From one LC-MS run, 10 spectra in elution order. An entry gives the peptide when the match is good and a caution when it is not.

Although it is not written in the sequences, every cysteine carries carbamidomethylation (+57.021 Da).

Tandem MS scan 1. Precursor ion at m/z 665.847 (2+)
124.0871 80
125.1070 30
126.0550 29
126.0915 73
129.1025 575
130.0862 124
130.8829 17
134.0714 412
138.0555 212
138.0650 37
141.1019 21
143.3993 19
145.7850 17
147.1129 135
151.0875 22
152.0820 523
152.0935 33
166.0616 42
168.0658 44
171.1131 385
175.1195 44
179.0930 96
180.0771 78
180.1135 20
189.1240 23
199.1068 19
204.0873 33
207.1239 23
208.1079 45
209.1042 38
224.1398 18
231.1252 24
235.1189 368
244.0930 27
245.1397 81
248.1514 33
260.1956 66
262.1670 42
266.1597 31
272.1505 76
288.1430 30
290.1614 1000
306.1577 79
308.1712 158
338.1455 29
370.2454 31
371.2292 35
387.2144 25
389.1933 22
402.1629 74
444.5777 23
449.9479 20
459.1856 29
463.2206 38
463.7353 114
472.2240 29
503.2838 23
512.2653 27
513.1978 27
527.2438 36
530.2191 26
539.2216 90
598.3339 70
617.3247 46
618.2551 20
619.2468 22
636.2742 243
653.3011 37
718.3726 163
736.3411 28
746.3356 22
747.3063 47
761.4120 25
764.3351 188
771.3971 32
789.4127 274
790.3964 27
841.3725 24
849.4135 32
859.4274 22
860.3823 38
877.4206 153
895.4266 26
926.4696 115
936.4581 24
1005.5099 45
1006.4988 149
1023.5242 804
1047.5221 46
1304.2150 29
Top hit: [+42.0106]-HKPHATNDQLK
Estimated confidence: 85%
PTMs: acetylation on the N-terminus; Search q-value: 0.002
Assignments:
129.10	y1-H2O
130.09	y1-NH3
147.11	y1
152.08	a1
180.08	b1
207.12	int(PH-CO)
209.10	int(HA)
235.12	int(PH)
244.09	int(DQ)
260.20	y2
290.16	b2-H2O
306.16	int(PHA)
308.17	b2
370.25	y3-H2O
371.23	y3-NH3
387.21	b3-H2O
402.16	int(ATND)
459.19	int(TNDQ)
463.22	b8-H2O^2+
463.74	y8^2+
472.22	b8^2+
503.28	y4
512.27	y9^2+
527.24	b9-H2O^2+
617.32	y5
636.27	int(PHATND)
718.37	y6
771.40	y7-H2O
789.41	y7
926.47	y8
1005.51	y9-H2O
1006.50	y9-NH3
1023.52	y9

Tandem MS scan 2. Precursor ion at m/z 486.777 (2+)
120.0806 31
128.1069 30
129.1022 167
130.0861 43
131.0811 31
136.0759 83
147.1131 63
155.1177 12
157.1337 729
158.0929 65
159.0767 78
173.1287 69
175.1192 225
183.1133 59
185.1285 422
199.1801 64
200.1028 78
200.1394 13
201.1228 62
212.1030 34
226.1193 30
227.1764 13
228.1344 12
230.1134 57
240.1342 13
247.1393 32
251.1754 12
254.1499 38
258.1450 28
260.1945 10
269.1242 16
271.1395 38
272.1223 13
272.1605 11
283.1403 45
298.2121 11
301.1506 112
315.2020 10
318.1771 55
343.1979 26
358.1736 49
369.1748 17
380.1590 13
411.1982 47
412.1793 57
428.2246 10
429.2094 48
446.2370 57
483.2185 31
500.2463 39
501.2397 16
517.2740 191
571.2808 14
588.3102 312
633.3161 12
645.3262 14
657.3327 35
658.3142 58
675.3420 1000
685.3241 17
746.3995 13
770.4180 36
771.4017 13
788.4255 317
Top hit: ALISAAQE[+14.0157]R
Estimated confidence: 90%
PTMs: methylation on E8; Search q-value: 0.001
Assignments:
131.08	int(SA-CO)
157.13	a2
158.09	y1-NH3
159.08	int(SA)
173.13	int(IS-CO)
175.12	y1
183.11	int(IS-H2O)
185.13	b2
199.18	int(LI-CO)
200.10	int(AQ)
201.12	int(IS)
212.10	int(SAA-H2O)
227.18	int(LI)
230.11	int(SAA)
254.15	int(ISA-H2O)
271.14	int(AAQ)
272.12	int(QE[+14.0157])
272.16	int(ISA)
298.21	b3
301.15	y2-NH3
318.18	y2
343.20	int(ISAA)
358.17	int(SAAQ)
428.22	y3-H2O
429.21	y3-NH3
446.24	y3
500.25	y4-NH3
517.27	y4
571.28	y5-NH3
588.31	y5
657.33	y6-H2O
658.31	y6-NH3
675.34	y6
770.42	y7-H2O
771.40	y7-NH3
788.43	y7

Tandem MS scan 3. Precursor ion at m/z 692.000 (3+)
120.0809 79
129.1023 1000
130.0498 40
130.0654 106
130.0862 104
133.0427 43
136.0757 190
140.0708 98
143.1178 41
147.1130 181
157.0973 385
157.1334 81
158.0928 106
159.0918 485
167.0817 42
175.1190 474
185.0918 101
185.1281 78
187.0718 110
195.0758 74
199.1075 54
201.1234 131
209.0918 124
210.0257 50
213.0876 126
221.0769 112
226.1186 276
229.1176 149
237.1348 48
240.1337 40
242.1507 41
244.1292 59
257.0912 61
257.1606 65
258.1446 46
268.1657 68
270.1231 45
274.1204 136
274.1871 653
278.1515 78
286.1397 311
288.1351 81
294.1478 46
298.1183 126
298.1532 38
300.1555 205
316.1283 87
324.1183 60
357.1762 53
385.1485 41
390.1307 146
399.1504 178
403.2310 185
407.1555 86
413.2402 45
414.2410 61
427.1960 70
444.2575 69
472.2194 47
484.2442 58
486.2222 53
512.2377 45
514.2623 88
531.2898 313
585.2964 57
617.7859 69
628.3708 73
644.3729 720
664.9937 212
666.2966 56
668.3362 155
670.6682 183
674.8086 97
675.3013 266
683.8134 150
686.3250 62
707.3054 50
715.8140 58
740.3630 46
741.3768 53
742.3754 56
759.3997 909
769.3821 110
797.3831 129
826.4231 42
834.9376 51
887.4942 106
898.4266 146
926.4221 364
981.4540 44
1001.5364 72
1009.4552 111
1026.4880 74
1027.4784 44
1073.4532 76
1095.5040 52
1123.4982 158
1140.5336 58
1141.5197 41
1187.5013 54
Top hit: ET[-18.0106]EGLREEM[+15.9949]NKDLQEVR
Estimated confidence: 60%
Next best: E[-18.0106]TEGLREEM[+15.9949]NKDLQEVR (20%); ETE[-18.0106]GLREEM[+15.9949]NKDLQEVR (5%)
Same sequence; the site is what is uncertain.
Assignments, assuming the first:
158.09	y1-NH3
175.12	y1
185.09	a2
195.08	b2-H2O
213.09	b2
257.16	y2-NH3
274.19	y2
300.16	int(EGL)
324.12	b3-H2O
357.18	int(DLQ)
399.15	b4
403.23	y3
484.24	a5
486.22	int(DLQE)
512.24	b5
514.26	y4-NH3
531.29	y4
644.37	y5
668.34	b6
670.67	p-CH4SO^3+
686.33	p-NH3^3+
707.31	b12-NH3^2+
715.81	b12^2+
742.38	y6-NH3
759.40	y6
769.38	a7
797.38	b7
887.49	y7
898.43	a8
926.42	b8
1001.54	y8
1009.46	b9-CH4SO
1073.45	b9
1123.50	b10-CH4SO
1187.50	b10

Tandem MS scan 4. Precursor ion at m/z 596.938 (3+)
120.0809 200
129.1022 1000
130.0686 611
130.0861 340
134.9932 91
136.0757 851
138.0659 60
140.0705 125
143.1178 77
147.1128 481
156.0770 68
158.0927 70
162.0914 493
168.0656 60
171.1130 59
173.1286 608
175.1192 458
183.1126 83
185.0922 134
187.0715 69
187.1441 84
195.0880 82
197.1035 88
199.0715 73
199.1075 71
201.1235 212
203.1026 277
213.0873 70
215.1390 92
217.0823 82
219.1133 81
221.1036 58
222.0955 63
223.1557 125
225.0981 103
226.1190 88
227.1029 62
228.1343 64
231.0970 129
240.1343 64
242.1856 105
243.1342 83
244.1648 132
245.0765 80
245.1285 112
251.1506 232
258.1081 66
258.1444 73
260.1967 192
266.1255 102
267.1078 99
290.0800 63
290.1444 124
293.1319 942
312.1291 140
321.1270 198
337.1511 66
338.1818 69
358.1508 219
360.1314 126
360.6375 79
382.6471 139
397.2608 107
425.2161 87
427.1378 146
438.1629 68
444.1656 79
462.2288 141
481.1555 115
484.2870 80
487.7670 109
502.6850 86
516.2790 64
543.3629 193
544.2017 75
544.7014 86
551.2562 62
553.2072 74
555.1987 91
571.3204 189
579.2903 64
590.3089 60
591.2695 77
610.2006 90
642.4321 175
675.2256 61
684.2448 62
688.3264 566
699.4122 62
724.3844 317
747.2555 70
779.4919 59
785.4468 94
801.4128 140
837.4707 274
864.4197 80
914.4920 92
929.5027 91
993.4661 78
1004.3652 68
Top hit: [+26.0157]-YMCEHQETISSHLK
Estimated confidence: 85%
PTMs: an acetaldehyde adduct on the N-terminus; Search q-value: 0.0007
Assignments:
129.10	y1-H2O
130.09	y1-NH3
136.08	immonium Y
147.11	y1
162.09	a1
242.19	y2-H2O
260.20	y2
293.13	a2
312.13	int(SSH)
321.13	b2
338.18	int(SHL)
425.22	int(ISSH)
427.14	int(CEH)
438.16	b6^2+
481.16	b3
484.29	y4
502.69	b7^2+
544.20	b8-H2O^2+
544.70	b8-H2O^2+ iso1
553.21	b8^2+
555.20	int(CEHQ)
571.32	y5
590.31	y10^2+
591.27	p-NH3^3+
610.20	b4
747.26	b5
785.45	y7
914.49	y8
1004.37	b7

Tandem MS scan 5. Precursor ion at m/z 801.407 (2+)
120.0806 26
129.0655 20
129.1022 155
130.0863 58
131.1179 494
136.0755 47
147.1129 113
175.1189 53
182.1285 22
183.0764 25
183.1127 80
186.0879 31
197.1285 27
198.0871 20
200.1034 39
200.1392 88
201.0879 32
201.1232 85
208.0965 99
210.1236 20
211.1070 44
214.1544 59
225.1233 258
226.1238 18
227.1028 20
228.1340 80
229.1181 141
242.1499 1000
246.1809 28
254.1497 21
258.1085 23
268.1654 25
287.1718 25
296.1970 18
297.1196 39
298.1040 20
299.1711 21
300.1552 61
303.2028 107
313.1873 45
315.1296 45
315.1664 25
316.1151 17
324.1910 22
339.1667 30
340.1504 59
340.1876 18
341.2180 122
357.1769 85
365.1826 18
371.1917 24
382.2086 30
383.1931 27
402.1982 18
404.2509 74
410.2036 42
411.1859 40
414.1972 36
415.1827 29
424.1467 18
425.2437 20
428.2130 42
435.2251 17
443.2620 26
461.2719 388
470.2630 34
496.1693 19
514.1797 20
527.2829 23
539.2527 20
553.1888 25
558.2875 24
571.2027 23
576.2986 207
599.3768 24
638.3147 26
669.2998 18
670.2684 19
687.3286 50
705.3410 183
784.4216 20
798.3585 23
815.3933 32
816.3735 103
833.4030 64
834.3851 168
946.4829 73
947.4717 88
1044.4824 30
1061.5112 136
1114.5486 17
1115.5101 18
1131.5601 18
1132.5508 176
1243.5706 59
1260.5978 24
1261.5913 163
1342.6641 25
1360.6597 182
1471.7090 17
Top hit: LQVEAN[+0.9840]IQEDGTGVK
Estimated confidence: 85%
Next best: LQVEANIQ[+0.9840]EDGTGVK (10%)
Same sequence; the site is what is uncertain.
PTMs: deamidation on N6; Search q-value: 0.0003
Assignments, assuming the first:
129.10	y1-H2O
130.09	y1-NH3
147.11	y1
183.08	int(EA-H2O)
200.14	int(QV-CO)
201.09	int(EA)
201.12	int(VE-CO)
211.11	int(VE-H2O)
214.15	a2
225.12	b2-NH3
228.13	int(QV)
229.12	int(VE)
242.15	b2
246.18	y2
258.11	int(QE)
298.10	int(EAN[+0.9840]-H2O)
300.16	int(VEA)
303.20	y3
315.17	int(GTGV)
316.12	int(EAN[+0.9840])
324.19	b3-NH3
339.17	int(QVE-H2O)
341.22	b3
357.18	int(QVE)
371.19	int(IQE)
404.25	y4
415.18	int(VEAN[+0.9840])
428.21	int(QVEA)
443.26	y5-H2O
461.27	y5
470.26	b4
558.29	y6-H2O
576.30	y6
638.31	b6-H2O
687.33	y7-H2O
705.34	y7
815.39	y8-H2O
816.37	y8-NH3
833.40	y8
946.48	y9
1044.48	y10-NH3
1061.51	y10
1132.55	y11
1243.57	y12-H2O
1261.59	y12
1360.66	y13

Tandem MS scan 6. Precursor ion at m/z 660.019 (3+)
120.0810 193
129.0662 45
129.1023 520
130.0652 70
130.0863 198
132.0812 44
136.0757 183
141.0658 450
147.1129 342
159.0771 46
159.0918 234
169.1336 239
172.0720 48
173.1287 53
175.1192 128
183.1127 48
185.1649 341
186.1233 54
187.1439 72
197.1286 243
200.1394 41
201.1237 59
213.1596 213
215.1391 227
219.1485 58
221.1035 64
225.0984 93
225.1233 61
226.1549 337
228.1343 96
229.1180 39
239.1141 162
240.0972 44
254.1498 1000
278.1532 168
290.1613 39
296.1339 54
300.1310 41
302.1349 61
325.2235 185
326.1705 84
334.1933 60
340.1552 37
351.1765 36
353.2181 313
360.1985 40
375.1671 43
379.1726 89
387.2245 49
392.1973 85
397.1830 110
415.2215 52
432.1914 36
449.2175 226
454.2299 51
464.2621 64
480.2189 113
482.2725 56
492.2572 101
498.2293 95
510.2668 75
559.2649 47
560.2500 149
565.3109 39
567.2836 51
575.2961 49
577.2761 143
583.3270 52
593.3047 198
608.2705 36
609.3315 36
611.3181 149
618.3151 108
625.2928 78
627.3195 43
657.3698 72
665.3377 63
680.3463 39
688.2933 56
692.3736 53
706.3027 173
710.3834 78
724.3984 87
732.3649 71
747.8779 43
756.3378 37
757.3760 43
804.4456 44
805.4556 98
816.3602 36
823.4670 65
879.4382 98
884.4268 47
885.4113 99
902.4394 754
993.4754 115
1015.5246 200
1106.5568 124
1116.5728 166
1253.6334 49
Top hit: [+26.0157]-GGIVLTGTHTLPVEQGNMK
Estimated confidence: 90%
PTMs: an acetaldehyde adduct on the N-terminus; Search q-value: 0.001
Assignments:
129.10	y1-H2O
130.09	y1-NH3
141.07	b2
147.11	y1
159.08	int(TG)
169.13	int(PV-CO)
172.07	int(GN)
185.16	int(IV-CO)
187.14	int(LT-CO)
197.13	int(PV)
201.12	int(VE-CO)
213.16	int(IV)
215.14	int(LT)
221.10	int(TH-H2O)
226.15	a3
229.12	int(VE)
239.11	int(TH)
254.15	b3
278.15	y2
296.13	int(GTH)
300.13	int(QGN)
325.22	a4
326.17	int(PVE)
353.22	b4
375.17	y3-NH3
392.20	y3
397.18	int(TGTH)
432.19	y4-NH3
449.22	y4
454.23	int(PVEQ)
560.25	y5-NH3
577.28	y5
618.32	y11-H2O^2+
625.29	int(PVEQGN)
627.32	y11^2+
747.88	y14-H2O^2+
884.43	y8-H2O
885.41	y8-NH3
902.44	y8
1015.52	y9
1116.57	y10
1253.63	y11

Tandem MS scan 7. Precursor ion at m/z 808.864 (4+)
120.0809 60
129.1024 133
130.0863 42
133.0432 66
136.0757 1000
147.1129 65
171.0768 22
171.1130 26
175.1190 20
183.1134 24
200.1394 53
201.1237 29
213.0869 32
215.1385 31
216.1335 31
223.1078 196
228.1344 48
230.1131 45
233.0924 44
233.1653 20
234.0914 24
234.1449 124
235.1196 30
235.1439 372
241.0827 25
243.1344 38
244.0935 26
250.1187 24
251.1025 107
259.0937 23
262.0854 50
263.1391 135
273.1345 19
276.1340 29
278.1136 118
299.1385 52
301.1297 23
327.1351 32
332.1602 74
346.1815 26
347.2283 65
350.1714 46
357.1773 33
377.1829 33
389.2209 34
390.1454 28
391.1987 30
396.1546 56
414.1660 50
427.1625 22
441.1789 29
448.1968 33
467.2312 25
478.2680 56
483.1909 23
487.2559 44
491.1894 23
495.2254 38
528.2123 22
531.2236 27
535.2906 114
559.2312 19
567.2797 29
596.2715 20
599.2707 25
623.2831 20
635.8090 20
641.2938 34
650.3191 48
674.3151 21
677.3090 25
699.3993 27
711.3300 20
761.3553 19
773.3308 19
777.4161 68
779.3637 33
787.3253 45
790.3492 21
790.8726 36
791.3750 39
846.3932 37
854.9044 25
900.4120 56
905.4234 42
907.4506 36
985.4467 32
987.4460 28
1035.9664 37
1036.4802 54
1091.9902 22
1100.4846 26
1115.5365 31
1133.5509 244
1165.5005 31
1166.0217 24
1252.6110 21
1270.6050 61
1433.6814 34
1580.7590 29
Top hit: VYSYYNLEETCTQFYHPEKEDGMLSK as its M+1 isotope
Estimated confidence: 99%
PTMs: only the fixed ones; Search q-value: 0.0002
Assignments:
120.08	immonium F
129.10	y1-H2O
130.09	y1-NH3
133.04	immonium C(cam)
136.08	immonium Y
147.11	y1
183.11	int(LS-H2O)
200.14	int(NL-CO)
201.12	int(LS)
215.14	int(LE-CO)
216.13	y2-H2O
223.11	int(YS-CO)
228.13	int(NL)
230.11	int(TQ)
233.09	int(YS-H2O)
234.09	int(TC-CO)
234.14	y2
235.12	int(HP)
235.14	a2
241.08	int(EE-H2O)
243.13	int(LE)
250.12	int(YN-CO)
251.10	int(YS)
259.09	int(EE)
262.09	int(TC)
263.14	b2
273.13	int(YH-CO)
276.13	int(QF)
278.11	int(YN)
299.14	int(YY-CO)
301.13	int(YH)
327.14	int(YY)
332.16	b3-H2O
347.23	y3
350.17	b3
357.18	int(NLE)
377.18	int(TQF)
390.15	int(CTQ)
391.20	int(YNL)
396.15	int(YSY-H2O)
414.17	int(YSY)
441.18	int(YYN)
448.20	int(FYH)
478.27	y4
491.19	int(TCTQ)
495.23	b4-H2O
528.21	int(SYYN)
535.29	y5
567.28	y10^2+
599.27	int(PEKED)
635.81	y11^2+
650.32	y6
761.36	y7-H2O
779.36	y7
790.35	b6
790.87	y13^2+
791.38	y13^2+ iso1
846.39	y14-NH3^2+
854.90	y14^2+
905.42	y15^2+
907.45	y8
985.45	y16^2+
1035.97	y17^2+
1091.99	y18-NH3^2+
1100.48	y18^2+
1115.54	y10-H2O
1133.55	y10
1252.61	y11-H2O
1270.61	y11
1433.68	y12
1580.76	y13

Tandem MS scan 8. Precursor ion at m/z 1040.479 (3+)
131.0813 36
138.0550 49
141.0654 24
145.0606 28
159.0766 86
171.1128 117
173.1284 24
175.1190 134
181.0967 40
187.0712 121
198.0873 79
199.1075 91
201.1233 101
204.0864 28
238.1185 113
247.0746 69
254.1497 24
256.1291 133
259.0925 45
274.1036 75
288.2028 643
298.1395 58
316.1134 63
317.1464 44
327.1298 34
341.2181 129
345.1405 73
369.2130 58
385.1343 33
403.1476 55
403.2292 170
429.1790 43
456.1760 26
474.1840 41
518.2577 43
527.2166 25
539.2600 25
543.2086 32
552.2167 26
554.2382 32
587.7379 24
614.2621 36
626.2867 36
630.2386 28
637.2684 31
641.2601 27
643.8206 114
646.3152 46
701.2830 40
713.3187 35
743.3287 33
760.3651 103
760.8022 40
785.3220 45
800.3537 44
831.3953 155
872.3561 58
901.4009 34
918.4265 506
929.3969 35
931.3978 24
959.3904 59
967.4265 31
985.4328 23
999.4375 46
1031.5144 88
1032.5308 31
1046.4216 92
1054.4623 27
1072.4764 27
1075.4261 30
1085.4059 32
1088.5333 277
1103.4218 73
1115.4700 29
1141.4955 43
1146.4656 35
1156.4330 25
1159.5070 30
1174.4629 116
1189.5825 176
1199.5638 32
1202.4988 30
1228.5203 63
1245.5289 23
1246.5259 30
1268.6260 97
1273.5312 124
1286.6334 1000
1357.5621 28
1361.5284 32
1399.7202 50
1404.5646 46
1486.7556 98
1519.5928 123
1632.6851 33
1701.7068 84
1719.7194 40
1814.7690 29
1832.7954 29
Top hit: ASGEESSSGSSHAVMDISLPTGISANQDDLR as its M+1 isotope
Estimated confidence: 99%
PTMs: none; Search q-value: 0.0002
Assignments:
131.08	a2
141.07	b2-H2O
145.06	int(SG)
159.08	b2
171.11	int(AV)
173.13	int(IS-CO)
175.12	y1
181.10	int(PT-H2O)
187.07	int(GE)
198.09	b3-H2O
199.11	int(PT)
201.12	int(IS)
238.12	int(PTG-H2O)
247.07	int(MD)
256.13	int(PTG)
259.09	int(EE)
274.10	int(SGE)
288.20	y2
316.11	int(GEE)
317.15	a4
327.13	b4-H2O
345.14	b4
369.21	int(LPTG)
403.15	int(SGEE)
403.23	y3
456.18	b5-H2O
474.18	b5
518.26	y4
543.21	b6-H2O
552.22	b12^2+
587.74	b13^2+
630.24	b7-H2O
637.27	b14^2+
643.82	y12^2+
646.32	y5
743.33	y6-NH3
760.37	y6
831.40	y7
901.40	y8-NH3
918.43	y8
1031.51	y9
1075.43	a12
1085.41	b12-H2O
1088.53	y10
1103.42	b12
1146.47	a13
1174.46	b13
1189.58	y11
1245.53	a14
1246.53	a14 iso1
1268.63	y12-H2O
1273.53	b14
1286.63	y12
1399.72	y13
1404.56	b15
1486.76	y14
1519.59	b16
1632.69	b17
1701.71	b18-H2O
1719.72	b18
1814.77	b19-H2O
1832.80	b19

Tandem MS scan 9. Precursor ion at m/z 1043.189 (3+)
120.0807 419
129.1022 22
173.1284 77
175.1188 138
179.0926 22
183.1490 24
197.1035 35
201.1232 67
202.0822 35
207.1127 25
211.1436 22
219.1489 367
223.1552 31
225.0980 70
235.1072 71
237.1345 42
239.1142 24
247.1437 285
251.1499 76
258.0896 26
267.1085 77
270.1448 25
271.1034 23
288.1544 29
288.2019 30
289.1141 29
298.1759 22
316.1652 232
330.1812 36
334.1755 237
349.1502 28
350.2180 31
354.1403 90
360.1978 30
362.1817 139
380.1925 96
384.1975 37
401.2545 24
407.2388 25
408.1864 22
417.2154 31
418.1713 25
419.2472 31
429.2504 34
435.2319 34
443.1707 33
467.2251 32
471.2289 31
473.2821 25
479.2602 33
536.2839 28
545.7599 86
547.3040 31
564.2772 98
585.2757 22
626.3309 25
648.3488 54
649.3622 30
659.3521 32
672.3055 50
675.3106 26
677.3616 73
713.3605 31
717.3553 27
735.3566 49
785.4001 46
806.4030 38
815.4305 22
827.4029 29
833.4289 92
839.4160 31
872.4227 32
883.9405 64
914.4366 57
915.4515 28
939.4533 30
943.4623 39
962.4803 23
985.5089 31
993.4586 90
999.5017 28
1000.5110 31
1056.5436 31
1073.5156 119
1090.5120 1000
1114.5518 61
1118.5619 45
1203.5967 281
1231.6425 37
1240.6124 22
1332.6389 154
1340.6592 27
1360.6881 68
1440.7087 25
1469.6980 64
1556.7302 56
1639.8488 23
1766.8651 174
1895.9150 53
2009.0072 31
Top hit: VFSLSNSFVHLEPLSHELPCGQTQMIR as its M+1 isotope
Estimated confidence: 99%
PTMs: only the fixed ones; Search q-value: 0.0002
Assignments:
120.08	immonium F
173.13	int(SL-CO)
175.12	y1
183.15	int(PL-CO)
197.10	int(SH-CO)
201.12	int(SL)
202.08	int(SN)
207.11	int(FS-CO)
211.14	int(PL)
219.15	a2
223.16	int(HL-CO)
225.10	int(SH)
235.11	int(FS)
237.13	int(VH)
239.11	int(HE-CO)
247.14	b2
251.15	int(HL)
258.09	int(PC)
267.11	int(HE)
270.14	int(SLS-H2O)
271.10	int(SNS-H2O)
288.15	int(SLS)
288.20	y2
289.11	int(SNS)
298.18	int(PLS)
316.17	b3-H2O
334.18	b3
349.15	int(NSF)
350.22	int(VHL)
354.14	int(SHE)
380.19	y6-NH3^2+
417.22	y7^2+
419.25	y3
429.25	b4-H2O
435.23	int(PLSH)
443.17	int(PCGQ)
467.23	int(LSHE)
479.26	int(VHLE)
545.76	y9^2+
547.30	y4
564.28	int(PLSHE)
648.35	y5
677.36	int(PLSHEL)
717.36	b7-H2O
833.43	y7
883.94	y15^2+
939.45	y16-H2O^2+
962.48	b17^2+
993.46	y8
1090.51	y9
1114.55	y19-NH3^2+
1118.56	b10
1203.60	y10
1231.64	b11
1332.64	y11
1340.66	y23^2+
1360.69	b12
1440.71	y25^2+
1469.70	y12
1556.73	y13
1639.85	b15-H2O
1766.87	y15
1895.92	y16
2009.01	y17

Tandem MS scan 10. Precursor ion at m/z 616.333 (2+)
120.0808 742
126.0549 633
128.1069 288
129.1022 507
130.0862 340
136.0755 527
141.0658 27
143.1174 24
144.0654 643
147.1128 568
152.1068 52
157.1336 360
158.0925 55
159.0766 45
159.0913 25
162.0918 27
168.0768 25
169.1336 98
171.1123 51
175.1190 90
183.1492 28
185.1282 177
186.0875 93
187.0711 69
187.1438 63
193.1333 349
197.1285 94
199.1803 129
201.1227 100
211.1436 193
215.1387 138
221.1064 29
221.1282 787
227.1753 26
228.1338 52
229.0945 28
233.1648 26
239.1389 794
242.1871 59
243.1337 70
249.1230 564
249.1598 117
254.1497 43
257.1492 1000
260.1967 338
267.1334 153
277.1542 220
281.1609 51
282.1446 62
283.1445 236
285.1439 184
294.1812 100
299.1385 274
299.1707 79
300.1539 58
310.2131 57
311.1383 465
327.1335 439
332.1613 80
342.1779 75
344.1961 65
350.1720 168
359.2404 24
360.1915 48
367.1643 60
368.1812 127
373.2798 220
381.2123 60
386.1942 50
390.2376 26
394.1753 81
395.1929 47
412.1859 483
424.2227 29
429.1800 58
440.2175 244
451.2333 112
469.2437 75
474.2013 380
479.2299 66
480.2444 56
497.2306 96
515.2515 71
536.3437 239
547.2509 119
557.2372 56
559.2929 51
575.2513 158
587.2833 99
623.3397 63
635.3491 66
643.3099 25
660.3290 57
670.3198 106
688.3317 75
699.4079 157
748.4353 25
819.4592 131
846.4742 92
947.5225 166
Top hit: [+42.0106]-ELTFYYLIK
Estimated confidence: 75%
Assignments:
120.08	immonium F
129.10	y1-H2O
130.09	y1-NH3
136.08	immonium Y
144.07	a1
147.11	y1
242.19	y2-H2O
257.15	a2
260.20	y2
267.13	b2-H2O
285.14	b2
368.18	b3-H2O
373.28	y3
386.19	b3
390.24	int(YLI)
394.18	int(TFY-H2O)
412.19	int(TFY)
440.22	int(YYL)
474.20	int(FYY)
515.25	b4-H2O
536.34	y4
575.25	int(TFYY)
587.28	int(FYYL)
699.41	y5
846.47	y6
947.52	y7

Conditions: Protease used: trypsin. Source instrument: Q Exactive.